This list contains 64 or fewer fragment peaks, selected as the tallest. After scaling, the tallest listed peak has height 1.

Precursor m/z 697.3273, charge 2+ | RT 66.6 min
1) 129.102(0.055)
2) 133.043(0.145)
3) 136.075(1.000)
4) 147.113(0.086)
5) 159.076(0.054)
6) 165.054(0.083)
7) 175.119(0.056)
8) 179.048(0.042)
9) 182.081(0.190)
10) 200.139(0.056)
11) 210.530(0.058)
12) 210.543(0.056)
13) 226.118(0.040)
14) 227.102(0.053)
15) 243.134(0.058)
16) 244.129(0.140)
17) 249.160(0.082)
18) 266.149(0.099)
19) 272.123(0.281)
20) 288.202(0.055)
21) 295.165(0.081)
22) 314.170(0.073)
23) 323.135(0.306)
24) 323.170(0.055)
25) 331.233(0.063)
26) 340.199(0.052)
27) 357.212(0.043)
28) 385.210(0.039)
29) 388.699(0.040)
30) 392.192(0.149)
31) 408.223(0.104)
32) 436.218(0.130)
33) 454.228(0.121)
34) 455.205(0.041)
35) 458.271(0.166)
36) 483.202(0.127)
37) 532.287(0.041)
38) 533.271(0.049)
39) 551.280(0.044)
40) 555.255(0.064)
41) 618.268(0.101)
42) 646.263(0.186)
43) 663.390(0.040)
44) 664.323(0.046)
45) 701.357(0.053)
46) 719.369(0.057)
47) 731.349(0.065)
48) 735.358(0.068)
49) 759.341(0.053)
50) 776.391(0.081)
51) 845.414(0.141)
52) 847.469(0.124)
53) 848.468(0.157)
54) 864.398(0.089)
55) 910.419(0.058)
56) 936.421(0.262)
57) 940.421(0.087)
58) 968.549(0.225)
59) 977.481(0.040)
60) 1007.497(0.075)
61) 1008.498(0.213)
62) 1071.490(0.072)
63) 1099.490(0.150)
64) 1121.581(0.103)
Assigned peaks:
182.081 y1
295.165 y2
940.421 y8
227.102 b2
454.228 b4
551.280 b5
719.369 b7
776.391 b8
936.421 b9
1099.490 b10
323.135 b3-18
436.218 b4-18
533.271 b5-18
701.357 b7-18
1071.490 a10
226.118 int. PAG
266.149 int. PPA
323.170 int. PPAG
483.202 int. PPAGC[+57.0215]
646.263 int. PPAGC[+57.0215]Y
133.043 imm C(cam)
136.075 imm Y
Proposed peptide: EPNLPPAGC[+57.0215]YIY
Probability correct: 0.99
Alternative assignments: nothing close
Modified residues: carbamidomethylation on C9
Elemental formula: C64H92N14O19S
Calculated mass: 1392.6384 Da
Intensity explained: 48%
Backbone bonds with an ion: 8 of 11
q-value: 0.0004
Neutral mass: 1392.640 Da
Peptide ends: one end was not made by the enzyme
Order not fixed by the main ion series: E1-P2, N3-L4, P6-A7

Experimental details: The sample was prepared from Actinia fragacea. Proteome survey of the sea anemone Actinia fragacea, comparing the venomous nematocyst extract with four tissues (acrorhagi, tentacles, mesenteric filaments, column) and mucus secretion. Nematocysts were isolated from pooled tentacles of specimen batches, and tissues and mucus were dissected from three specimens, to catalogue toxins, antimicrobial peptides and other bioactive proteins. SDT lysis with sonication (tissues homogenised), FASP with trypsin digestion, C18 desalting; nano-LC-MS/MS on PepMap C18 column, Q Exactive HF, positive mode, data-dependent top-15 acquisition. Sample conditions: material: nematocysts; extract: SDT buffer protein extract, trypsin digest. Digestion of the proteins employed trypsin. Data acquired on Q Exactive HF.